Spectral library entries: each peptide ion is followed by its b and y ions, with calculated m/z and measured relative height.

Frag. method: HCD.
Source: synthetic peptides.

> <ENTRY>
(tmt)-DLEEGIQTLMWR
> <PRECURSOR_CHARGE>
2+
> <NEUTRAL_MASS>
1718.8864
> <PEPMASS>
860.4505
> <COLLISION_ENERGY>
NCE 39
m/z	intensité	attribution
175.119	0.71	y1
345.197	1.00	b1
361.198	0.15	y2
458.281	0.35	b2
492.239	0.11	y3
587.324	0.47	b3
605.323	0.13	y4
706.370	0.09	y5
716.366	0.37	b4
773.388	0.74	b5
834.429	0.11	y6
886.472	0.56	b6
947.513	0.11	y7
1004.535	0.41	y8
1014.531	0.34	b7
1115.578	0.25	b8
1133.577	0.30	y9
1228.662	0.13	b9
1262.620	0.21	y10
1359.703	0.05	b10
1375.704	0.45	y11

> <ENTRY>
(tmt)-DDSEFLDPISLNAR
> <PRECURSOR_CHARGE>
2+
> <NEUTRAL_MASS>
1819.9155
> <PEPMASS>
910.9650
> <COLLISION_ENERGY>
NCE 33
m/z	intensité	attribution
175.119	0.12	y1
246.156	0.04	y2
345.197	0.14	b1
360.199	0.04	y3
460.224	0.33	b2
473.283	0.02	y4
547.256	0.06	b3
560.315	0.04	y5
676.299	0.14	b4
770.452	1.00	y7
823.367	0.08	b5
885.479	0.02	y8
936.451	0.06	b6
1051.478	0.37	b7

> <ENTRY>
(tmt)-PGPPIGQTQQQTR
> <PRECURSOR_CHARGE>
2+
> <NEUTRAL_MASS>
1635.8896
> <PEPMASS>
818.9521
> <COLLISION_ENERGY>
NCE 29
m/z	intensité	attribution
175.119	0.38	y1
276.167	0.08	y2
384.244	1.00	b2
404.225	0.07	y3
481.297	0.09	b3
532.284	0.06	y4
627.333	0.27	y11(2+)
660.342	0.11	y5
691.434	0.37	b5
748.456	0.11	b6
761.390	0.08	y6
876.514	0.22	b7
946.470	0.27	y8
977.562	0.10	b8
1105.620	0.17	b9
1156.607	0.12	y10
1233.679	0.12	b10
1253.660	0.30	y11
1310.681	0.12	y12

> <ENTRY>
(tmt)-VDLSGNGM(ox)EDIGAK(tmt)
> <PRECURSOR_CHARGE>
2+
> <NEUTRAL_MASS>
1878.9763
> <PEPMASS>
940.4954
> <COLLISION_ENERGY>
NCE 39
m/z	intensité	attribution
329.239	0.28	b1
376.276	0.37	y1
444.266	1.00	b2
447.313	0.16	y2
504.334	0.42	y3
557.350	0.18	b3
617.418	0.43	y4
644.382	0.15	b4
701.403	0.08	b5
732.445	0.09	y5
815.446	0.09	b6
861.488	0.06	y6
872.468	0.08	b7
1263.572	0.01	b10

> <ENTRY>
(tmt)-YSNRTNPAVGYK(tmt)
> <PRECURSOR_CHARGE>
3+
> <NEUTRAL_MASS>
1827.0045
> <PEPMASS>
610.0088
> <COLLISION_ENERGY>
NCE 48
m/z	intensité	attribution
375.708	0.16	b4(2+)
376.276	0.92	y1
393.234	0.54	b1
480.266	0.36	b2
483.254	0.21	b6(2+)
531.780	0.22	b7(2+)
539.339	0.32	y2
567.299	0.24	b8(2+)
594.308	0.39	b3
596.361	1.00	y3
695.429	0.42	y4
718.396	0.05	y11(2+)
750.410	0.04	b4
766.466	0.18	y5
863.519	0.16	y6
965.500	0.07	b6
1133.590	0.05	b8

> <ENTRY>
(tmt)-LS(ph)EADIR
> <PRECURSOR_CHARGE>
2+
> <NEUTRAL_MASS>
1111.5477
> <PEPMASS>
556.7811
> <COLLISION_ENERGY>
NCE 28
m/z	intensité	attribution
175.119	0.05	y1
288.203	1.00	y2
343.254	0.02	b1
474.267	0.02	y4
510.253	0.01	b2
603.310	0.02	y5
825.359	0.15	b5

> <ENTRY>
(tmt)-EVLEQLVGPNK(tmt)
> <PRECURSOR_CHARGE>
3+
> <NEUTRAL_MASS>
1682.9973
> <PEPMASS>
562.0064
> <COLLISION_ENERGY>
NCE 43
m/z	intensité	attribution
294.189	0.32	y3(2+)
322.700	0.05	y4(2+)
359.213	0.35	b1
376.276	0.46	y1
458.281	0.77	b2
490.319	0.61	y2
571.365	0.85	b3
587.371	0.45	y3
644.393	0.81	y4
700.408	1.00	b4
743.461	0.13	y5
828.466	1.00	b5
856.545	0.01	y6
941.551	0.14	b6

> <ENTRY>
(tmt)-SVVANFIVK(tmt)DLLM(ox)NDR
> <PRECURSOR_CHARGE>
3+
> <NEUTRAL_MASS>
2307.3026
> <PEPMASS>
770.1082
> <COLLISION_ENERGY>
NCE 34
m/z	intensité	attribution
175.119	0.92	y1
290.146	0.04	y2
317.202	0.19	b1
404.189	0.06	y3
416.271	0.20	b2
515.339	0.19	b3
551.224	0.03	y4
586.376	0.12	b4
625.342	0.04	y8(2+)
664.308	0.03	y5
674.876	0.05	y9(2+)
700.419	0.23	b5
708.953	0.29	b9(2+)
731.418	0.04	y10(2+)
766.466	1.00	b10(2+)
777.392	0.24	y6
804.953	0.03	y11(2+)
823.008	0.19	b11(2+)
847.488	0.16	b6
861.974	0.03	y12(2+)
879.550	0.18	b12(2+)
892.419	0.04	y7
897.493	0.05	y13(2+)
947.027	0.05	y14(2+)
953.068	0.03	b13(2+)
960.572	0.05	b7
996.561	0.04	y15(2+)
1059.640	0.04	b8
1067.603	0.17	b15(2+)
1249.677	0.02	y8

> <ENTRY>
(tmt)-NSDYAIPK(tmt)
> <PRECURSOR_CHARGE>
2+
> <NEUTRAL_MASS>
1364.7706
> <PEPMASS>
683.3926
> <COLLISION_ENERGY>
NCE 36
m/z	intensité	attribution
344.213	0.09	b1
376.276	0.07	y1
431.245	0.05	b2
473.328	1.00	y2
546.272	0.33	b3
586.413	0.10	y3
657.450	0.05	y4
709.335	0.16	b4
780.373	0.50	b5
820.513	0.13	y5
893.457	0.45	b6
935.540	0.02	y6
1022.572	0.03	y7

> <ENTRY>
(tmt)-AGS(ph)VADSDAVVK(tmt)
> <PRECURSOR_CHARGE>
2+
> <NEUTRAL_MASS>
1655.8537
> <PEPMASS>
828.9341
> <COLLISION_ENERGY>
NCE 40
m/z	intensité	attribution
301.207	0.33	b1
358.229	0.21	b2
376.276	1.00	y1
475.344	0.51	y2
574.413	0.15	y3
645.450	0.33	y4
760.477	0.04	y5
847.509	0.18	y6
962.536	0.05	y7
1033.573	0.08	y8
1132.641	0.03	y9

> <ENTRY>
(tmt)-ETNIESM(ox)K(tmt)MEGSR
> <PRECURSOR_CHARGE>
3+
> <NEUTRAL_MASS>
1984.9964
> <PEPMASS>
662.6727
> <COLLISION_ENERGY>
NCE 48
m/z	intensité	attribution
175.119	0.74	y1
262.151	0.07	y2
319.172	0.63	y3
359.213	0.61	b1
448.215	0.11	y4
460.260	0.39	b2
468.760	0.07	y6(2+)
574.303	1.00	b3
579.255	0.13	y5
687.387	0.27	b4
816.430	0.18	b5
834.423	0.01	b10(2+)
903.462	0.07	b6

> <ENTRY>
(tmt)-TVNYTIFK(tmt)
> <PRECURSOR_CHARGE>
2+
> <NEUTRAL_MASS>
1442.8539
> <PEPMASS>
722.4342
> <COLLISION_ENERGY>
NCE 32
m/z	intensité	attribution
331.218	0.97	b1
376.276	0.87	y1
430.286	0.86	b2
523.344	1.00	y2
544.329	0.69	b3
636.428	0.54	y3
707.393	0.66	b4
737.476	0.90	y4
808.440	0.68	b5
900.539	0.31	y5
921.524	0.54	b6
1014.582	0.76	y6
1068.593	0.33	b7
1113.651	0.54	y7

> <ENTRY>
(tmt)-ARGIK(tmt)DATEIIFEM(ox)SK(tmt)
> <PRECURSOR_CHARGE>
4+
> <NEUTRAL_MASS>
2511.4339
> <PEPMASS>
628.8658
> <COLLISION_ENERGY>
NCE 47
m/z	intensité	attribution
301.207	0.03	b1
328.895	0.01	b5(3+)
367.238	0.42	b6(3+)
376.276	0.35	y1
390.917	0.02	b7(3+)
424.599	0.07	b8(3+)
457.308	0.03	b2
463.308	0.49	y2
467.614	0.44	b9(3+)
492.840	0.03	b5(2+)
505.308	0.08	b10(3+)
543.003	0.02	b11(3+)
550.353	0.49	b6(2+)
585.872	0.08	b7(2+)
610.343	0.09	y3
636.395	0.18	b8(2+)
700.917	1.00	b9(2+)
739.386	0.03	y4
757.459	0.15	b10(2+)
814.001	0.02	b11(2+)
886.454	0.02	y5
1099.699	0.02	b6
1400.826	0.02	b9

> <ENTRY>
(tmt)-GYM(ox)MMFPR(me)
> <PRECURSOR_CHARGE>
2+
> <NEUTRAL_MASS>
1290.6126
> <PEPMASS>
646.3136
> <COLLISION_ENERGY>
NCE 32
m/z	intensité	attribution
189.135	1.00	y1
286.187	0.35	y2
287.192	0.29	b1
433.256	0.10	y3
450.255	0.18	b2
564.296	0.09	y4
597.290	0.23	b3
695.337	0.12	y5
728.331	0.32	b4
859.371	0.46	b5
1006.440	0.52	b6